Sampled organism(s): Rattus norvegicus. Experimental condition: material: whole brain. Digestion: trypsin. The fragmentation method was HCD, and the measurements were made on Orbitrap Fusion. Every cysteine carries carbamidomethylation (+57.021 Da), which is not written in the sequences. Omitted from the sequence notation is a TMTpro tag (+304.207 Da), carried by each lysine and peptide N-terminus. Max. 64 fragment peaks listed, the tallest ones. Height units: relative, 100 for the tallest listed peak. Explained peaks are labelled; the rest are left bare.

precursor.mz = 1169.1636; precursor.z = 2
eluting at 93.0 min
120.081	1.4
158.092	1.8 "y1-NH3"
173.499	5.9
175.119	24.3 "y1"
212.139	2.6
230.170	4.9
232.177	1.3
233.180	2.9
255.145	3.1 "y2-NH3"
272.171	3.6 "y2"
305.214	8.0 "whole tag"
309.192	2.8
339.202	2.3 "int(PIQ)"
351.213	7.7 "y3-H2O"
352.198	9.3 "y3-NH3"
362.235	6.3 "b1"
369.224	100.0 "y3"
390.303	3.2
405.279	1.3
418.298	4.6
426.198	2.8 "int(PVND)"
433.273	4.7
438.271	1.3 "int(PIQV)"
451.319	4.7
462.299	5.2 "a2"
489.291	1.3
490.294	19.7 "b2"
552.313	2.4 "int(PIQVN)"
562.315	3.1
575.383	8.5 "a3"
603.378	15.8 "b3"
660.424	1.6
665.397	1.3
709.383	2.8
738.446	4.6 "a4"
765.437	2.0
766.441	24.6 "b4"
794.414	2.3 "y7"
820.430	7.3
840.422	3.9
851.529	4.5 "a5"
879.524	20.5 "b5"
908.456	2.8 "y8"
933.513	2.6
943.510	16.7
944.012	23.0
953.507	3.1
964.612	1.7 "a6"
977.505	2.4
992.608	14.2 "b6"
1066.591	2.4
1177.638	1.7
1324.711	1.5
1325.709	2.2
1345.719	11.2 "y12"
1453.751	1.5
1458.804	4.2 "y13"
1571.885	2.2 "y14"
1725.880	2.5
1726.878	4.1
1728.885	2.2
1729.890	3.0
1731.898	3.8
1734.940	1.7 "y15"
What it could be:
#1 GQIYILPIQVNPVNDPPR (0.99)
Elemental formula: C101[13C]7H174N26[15N]2O29 | Bond coverage: 11 of 17 | Species: Rattus norvegicus | Neutral mass: 2336.313 Da